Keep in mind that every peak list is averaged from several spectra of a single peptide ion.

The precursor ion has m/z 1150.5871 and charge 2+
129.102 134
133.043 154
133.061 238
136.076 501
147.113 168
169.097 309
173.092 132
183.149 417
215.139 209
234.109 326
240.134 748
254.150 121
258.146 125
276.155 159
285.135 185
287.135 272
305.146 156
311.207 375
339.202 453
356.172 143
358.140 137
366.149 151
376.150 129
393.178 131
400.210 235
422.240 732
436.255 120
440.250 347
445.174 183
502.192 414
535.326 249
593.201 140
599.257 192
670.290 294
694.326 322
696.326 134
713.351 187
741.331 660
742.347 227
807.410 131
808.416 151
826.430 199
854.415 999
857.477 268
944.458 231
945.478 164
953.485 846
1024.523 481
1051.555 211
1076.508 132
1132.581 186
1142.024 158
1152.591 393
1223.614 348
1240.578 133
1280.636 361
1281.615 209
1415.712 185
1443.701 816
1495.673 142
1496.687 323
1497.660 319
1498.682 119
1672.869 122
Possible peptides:
1. FHANEAAIVAQAGYPAAVTIATN	very strong
Calculated monoisotopic mass: 2299.1597 Da
Share of listed intensity explained: 58%
Source protein: Protein translocase subunit SecA (secA, P10408)
Order not fixed by the main ion series: F1-H2, N4-E5, P15-I20
Annotated peaks: 133.061 -> y1, 136.076 -> immonium Y, 169.097 -> int(PA), 173.092 -> int(AT), 215.139 -> int(TI), 234.109 -> y2, 240.134 -> int(PAA), 285.135 -> b2, 287.135 -> y3-H2O, 305.146 -> y3, 339.202 -> int(PAAV), 356.172 -> b3, 440.250 -> int(PAAVT), 599.257 -> b5, 670.290 -> b6, 713.351 -> b14-H2O++, 741.331 -> b7, 742.347 -> b7 isotope, 826.430 -> a8, 854.415 -> b8, 857.477 -> y9, 953.485 -> b9, 1024.523 -> b10, 1152.591 -> b11, 1223.614 -> b12, 1280.636 -> b13, 1415.712 -> a14, 1443.701 -> b14

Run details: This sample is of Escherichia coli origin. For these spectra the fragmentation method was HCD.